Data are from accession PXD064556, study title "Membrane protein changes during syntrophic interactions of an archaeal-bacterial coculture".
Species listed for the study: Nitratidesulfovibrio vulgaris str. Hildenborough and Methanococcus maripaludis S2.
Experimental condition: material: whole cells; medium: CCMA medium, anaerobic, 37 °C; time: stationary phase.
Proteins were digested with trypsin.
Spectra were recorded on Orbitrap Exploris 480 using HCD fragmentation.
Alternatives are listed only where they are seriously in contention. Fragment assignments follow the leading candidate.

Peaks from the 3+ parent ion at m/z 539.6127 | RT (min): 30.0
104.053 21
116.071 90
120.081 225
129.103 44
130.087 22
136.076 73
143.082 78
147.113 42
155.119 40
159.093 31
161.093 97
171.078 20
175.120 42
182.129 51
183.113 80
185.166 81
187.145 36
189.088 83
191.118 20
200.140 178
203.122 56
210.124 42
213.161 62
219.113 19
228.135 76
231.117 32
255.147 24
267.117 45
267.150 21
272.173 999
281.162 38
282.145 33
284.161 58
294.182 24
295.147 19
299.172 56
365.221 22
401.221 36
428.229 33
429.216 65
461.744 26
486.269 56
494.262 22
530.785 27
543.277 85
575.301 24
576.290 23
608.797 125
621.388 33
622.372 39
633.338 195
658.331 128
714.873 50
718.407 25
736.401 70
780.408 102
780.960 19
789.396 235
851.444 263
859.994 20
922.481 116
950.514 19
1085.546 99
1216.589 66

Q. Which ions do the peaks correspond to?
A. 147.113 y1 +K, 294.182 y2 +F, 365.221 y3 +A, 183.113 y3(2+), 494.262 y4 +E, 736.401 y6 +NK, 922.481 y7 +W, 461.744 y7(2+), 1085.546 y8 +Y, 543.277 y8(2+), 1216.589 y9 +M, 608.797 y9(2+), 658.331 y10(2+) +V, 714.873 y11(2+) +I, 189.088 b2 +ST, 129.103 y1-18, 130.087 y1-17, 171.078 b2-18, 284.161 b3-18, 161.093 a2, 104.053 Imm-M, 120.081 Imm-F, 136.076 Imm-Y, 159.093 Imm-W

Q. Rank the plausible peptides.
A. STIVMYWNKEAFK (99%)
Probable co-eluting peptide: QVAFFVDPR (2+, m/z 539.79): 175.120 y1, 228.135 b2, 272.173 y2, 299.172 b3, 486.269 y4, 633.338 y5, 780.408 y6, 851.444 y7, 950.514 y8